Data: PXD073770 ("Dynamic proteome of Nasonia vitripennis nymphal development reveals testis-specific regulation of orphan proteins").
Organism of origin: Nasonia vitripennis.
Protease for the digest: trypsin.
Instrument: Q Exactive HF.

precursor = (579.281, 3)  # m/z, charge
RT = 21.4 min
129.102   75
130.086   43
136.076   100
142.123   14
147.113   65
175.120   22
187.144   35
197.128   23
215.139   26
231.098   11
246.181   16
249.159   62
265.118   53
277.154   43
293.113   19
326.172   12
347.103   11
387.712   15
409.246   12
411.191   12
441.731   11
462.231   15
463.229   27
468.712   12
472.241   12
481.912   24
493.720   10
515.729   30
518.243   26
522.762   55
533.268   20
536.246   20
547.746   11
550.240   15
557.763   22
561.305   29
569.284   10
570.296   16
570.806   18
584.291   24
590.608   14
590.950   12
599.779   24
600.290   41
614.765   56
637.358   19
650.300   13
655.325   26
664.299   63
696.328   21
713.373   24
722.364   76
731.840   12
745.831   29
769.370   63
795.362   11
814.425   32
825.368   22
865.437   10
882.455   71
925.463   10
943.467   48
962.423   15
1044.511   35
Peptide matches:
#1 YEPREEGTHEVYVK | confident, 99%
Theoretical neutral mass: 1734.8213 Da
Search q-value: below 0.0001
Observed mass: 1734.821 Da
Order not fixed by the main ion series: Y1-E2, P3-T8
Assignments: 129.102 y1-H2O, 130.086 y1-NH3, 136.076 imm(Y), 147.113 y1, 246.181 y2, 265.118 a2, 293.113 b2, 387.712 y6 2+, 409.246 y3, 481.912 y12 3+, 550.240 b9 2+, 614.765 b10 2+, 637.358 y5, 664.299 b11 2+, 722.364 y12 2+, 745.831 b12 2+, 795.362 b13 2+, 962.423 b8